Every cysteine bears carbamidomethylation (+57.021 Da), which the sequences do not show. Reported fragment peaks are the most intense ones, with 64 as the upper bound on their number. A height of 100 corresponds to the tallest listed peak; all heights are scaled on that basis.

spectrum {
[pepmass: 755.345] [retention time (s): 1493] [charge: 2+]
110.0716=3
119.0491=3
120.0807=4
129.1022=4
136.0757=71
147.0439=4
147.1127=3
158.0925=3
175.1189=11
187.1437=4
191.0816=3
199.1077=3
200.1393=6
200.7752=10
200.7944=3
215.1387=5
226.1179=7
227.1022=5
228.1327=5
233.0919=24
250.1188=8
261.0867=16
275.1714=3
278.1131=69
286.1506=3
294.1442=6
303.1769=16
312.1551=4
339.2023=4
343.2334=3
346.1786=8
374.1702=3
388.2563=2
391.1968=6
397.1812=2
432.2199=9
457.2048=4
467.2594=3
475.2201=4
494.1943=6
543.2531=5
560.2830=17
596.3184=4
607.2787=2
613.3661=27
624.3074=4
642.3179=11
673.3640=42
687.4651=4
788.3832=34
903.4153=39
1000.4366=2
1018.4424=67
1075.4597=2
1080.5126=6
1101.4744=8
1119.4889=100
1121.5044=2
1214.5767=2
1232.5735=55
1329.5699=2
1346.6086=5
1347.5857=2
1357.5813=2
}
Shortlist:
1) YNLTDDDIQEQR (0.99)
PTMs: none
Elemental formula: C62H96N18O26
Share of listed intensity explained: 76%
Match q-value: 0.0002
Precursor neutral mass: 1508.675 Da
Marked peaks: 1119.4889 is y9 | 136.0757 is Imm-Y | 278.1131 is b2 | 1018.4424 is y8 | 1232.5735 is y10 | 673.3640 is y5 | 903.4153 is y7 | 788.3832 is y6 | 560.2830 is y4 | 303.1769 is y2 | 261.0867 is b2-NH3 | 175.1189 is y1 | 432.2199 is y3 | 250.1188 is a2 | 1101.4744 is y9-H2O | 200.1393 is NL-CO internal | 391.1968 is b3 | 1346.6086 is y11 | 228.1327 is NL internal | 215.1387 is LT internal | 543.2531 is y4-NH3 | 475.2201 is b4-NH3 | 187.1437 is LT-CO internal | 374.1702 is b3-NH3 | 286.1506 is y2-NH3 | 158.0925 is y1-NH3 | 1000.4366 is y8-H2O

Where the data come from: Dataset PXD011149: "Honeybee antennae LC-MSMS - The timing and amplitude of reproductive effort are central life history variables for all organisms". The sample comes from Apis mellifera. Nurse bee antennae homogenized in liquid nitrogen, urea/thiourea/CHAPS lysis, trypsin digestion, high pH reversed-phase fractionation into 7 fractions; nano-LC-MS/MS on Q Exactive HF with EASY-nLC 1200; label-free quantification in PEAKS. Digestion was done with trypsin.